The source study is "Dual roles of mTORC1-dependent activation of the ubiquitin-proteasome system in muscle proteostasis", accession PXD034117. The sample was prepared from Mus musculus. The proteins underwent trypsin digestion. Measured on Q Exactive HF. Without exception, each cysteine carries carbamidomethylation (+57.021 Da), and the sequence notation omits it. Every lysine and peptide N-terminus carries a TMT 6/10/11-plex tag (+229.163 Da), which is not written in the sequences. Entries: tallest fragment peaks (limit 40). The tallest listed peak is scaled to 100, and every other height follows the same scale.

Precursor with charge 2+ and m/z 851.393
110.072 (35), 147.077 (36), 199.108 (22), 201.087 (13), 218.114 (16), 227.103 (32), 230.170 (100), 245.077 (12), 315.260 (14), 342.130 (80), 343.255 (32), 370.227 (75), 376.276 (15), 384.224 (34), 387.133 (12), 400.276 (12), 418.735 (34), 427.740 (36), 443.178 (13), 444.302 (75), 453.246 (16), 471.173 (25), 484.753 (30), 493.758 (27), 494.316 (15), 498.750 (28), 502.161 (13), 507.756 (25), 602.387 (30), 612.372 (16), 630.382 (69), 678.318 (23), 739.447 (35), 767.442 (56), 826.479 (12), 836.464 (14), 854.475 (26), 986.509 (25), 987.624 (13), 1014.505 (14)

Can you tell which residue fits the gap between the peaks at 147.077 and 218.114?
The distance between the peaks is 71.037, which fits the residue mass of alanine (A), 71.037.

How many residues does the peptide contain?
The peptide is 12 residues long.

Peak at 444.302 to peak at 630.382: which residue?
The match is tryptophan (W): gap 186.080, residue mass 186.079.

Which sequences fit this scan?
1. LTWHSCPEDEAQ (99%)

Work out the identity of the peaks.
cleaved tag at 230.170, internal PED at 342.130, b2 at 444.302, b3 at 630.382, b4 at 767.442, y1 at 147.077, a4 at 739.447, imm. H at 110.072, b1 at 343.255, internal PE at 227.103, a3 at 602.387, b6-H2O++ at 498.750, b5 at 854.475, b6++ at 507.756, internal PEDE at 471.173, a6 at 986.509, b9++ at 678.318, internal PE-CO at 199.108, b3-H2O at 612.372, y2 at 218.114, b6 at 1014.505, a1 at 315.260, b5-H2O at 836.464, y2-NH3 at 201.087, internal CPED at 502.161, internal ED at 245.077, a5 at 826.479, internal CPE at 387.133

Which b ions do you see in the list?
b1, b2, b3, b4, b5, b6 and b9.

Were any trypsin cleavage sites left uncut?
No, none.

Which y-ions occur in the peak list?
y1 and y2.

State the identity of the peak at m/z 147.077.
That's y1 at m/z 147.077, in other words the last residue (Q), charge 1+.